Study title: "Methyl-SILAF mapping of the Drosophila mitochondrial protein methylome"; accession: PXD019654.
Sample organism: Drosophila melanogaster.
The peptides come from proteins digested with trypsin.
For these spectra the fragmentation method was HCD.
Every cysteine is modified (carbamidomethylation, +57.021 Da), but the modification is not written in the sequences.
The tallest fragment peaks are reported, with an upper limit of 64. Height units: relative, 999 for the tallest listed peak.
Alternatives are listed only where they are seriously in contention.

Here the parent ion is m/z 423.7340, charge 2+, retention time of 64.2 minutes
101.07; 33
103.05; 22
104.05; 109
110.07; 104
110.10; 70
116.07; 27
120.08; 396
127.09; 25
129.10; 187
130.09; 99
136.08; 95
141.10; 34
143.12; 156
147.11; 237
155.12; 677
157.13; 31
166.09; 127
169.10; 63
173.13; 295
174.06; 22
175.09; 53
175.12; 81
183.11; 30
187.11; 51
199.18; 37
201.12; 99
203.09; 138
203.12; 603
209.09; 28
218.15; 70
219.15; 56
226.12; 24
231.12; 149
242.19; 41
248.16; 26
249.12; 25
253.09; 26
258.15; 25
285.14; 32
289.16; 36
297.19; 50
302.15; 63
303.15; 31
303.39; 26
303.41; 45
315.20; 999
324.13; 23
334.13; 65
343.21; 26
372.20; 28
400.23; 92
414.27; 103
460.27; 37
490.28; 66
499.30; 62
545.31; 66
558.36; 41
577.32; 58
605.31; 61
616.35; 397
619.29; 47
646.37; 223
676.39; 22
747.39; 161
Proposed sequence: VMAMVPAK
Chance of being right: 99%
Close rivals: none close
Chemical formula: C37H67N9O9S2 | Monoisotopic mass: 845.4503 Da | Error: +3.7 ppm | Intensity explained: 52% | Observed mass: 845.453 Da | Order taken from the database: none
Fragment ions:
101.07; 33 <none>
103.05; 22 <none>
104.05; 109 <M immonium>
110.07; 104 <none>
110.10; 70 <none>
116.07; 27 <none>
120.08; 396 <none>
127.09; 25 <none>
129.10; 187 <y1-H2O>
130.09; 99 <y1-NH3>
136.08; 95 <none>
141.10; 34 <internal-PA-CO>
143.12; 156 <none>
147.11; 237 <y1>
155.12; 677 <none>
157.13; 31 <none>
166.09; 127 <none>
169.10; 63 <internal-PA>
173.13; 295 <none>
174.06; 22 <none>
175.09; 53 <internal-MA-CO>
175.12; 81 <none>
183.11; 30 <none>
187.11; 51 <none>
199.18; 37 <none>
201.12; 99 <y2-NH3>
203.09; 138 <internal-MA>
203.12; 603 <a2>
209.09; 28 <none>
218.15; 70 <y2>
219.15; 56 <none>
226.12; 24 <none>
231.12; 149 <b2>
242.19; 41 <none>
248.16; 26 <none>
249.12; 25 <none>
253.09; 26 <none>
258.15; 25 <none>
285.14; 32 <none>
289.16; 36 <none>
297.19; 50 <y3-H2O>
302.15; 63 <b3>
303.15; 31 <none>
303.39; 26 <none>
303.41; 45 <none>
315.20; 999 <y3>
324.13; 23 <none>
334.13; 65 <internal-MAM>
343.21; 26 <none>
372.20; 28 <none>
400.23; 92 <none>
414.27; 103 <y4>
460.27; 37 <none>
490.28; 66 <none>
499.30; 62 <none>
545.31; 66 <y5>
558.36; 41 <none>
577.32; 58 <none>
605.31; 61 <none>
616.35; 397 <y6>
619.29; 47 <none>
646.37; 223 <none>
676.39; 22 <none>
747.39; 161 <y7>